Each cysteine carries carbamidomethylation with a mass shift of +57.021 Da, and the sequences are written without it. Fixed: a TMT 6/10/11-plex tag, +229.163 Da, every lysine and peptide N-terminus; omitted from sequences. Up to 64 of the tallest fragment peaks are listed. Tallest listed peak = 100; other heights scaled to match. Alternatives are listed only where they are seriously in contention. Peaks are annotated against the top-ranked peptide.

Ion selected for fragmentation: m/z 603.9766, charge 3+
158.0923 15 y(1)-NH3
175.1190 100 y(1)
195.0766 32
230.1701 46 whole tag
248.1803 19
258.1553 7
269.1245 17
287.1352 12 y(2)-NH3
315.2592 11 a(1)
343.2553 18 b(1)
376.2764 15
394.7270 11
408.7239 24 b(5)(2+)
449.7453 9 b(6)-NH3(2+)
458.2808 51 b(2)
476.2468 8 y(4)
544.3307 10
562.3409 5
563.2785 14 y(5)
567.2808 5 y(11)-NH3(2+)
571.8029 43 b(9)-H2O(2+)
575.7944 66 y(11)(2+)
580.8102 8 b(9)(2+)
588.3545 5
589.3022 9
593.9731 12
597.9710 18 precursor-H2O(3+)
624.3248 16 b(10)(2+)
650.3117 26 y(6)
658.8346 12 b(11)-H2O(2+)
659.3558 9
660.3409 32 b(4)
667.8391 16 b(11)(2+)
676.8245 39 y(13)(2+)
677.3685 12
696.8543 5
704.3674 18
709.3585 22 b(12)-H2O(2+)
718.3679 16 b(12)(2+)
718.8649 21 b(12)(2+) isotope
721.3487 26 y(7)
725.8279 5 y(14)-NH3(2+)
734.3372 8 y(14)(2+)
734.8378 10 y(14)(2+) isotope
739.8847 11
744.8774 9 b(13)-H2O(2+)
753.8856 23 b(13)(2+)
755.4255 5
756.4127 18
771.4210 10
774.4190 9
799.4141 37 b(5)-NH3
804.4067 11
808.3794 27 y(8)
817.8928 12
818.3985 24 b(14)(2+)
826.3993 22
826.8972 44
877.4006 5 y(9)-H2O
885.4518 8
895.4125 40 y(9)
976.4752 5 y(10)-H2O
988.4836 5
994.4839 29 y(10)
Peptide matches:
1. LDSDRVSSASSTAER, probability 99%
Formula: C69[13C]4H125N22[15N]O30; Calculated mass: 1808.9067 Da; Precursor error: +0.7 ppm; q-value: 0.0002; Species: Homo sapiens; Measured neutral mass: 1808.908 Da; Residues whose order the peaks leave open: S3-D4

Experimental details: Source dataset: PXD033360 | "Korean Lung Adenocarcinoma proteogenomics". Sample origin: Homo sapiens. Experimental condition: material: lung tissue; clinical group: never-smoker lung adenocarcinoma without EGFR or ALK alteration; extract: tryptic peptides, high-pH reversed-phase fraction, global proteome; fraction: 21. Enzymatic digestion was performed using trypsin. Acquired on Q Exactive with HCD.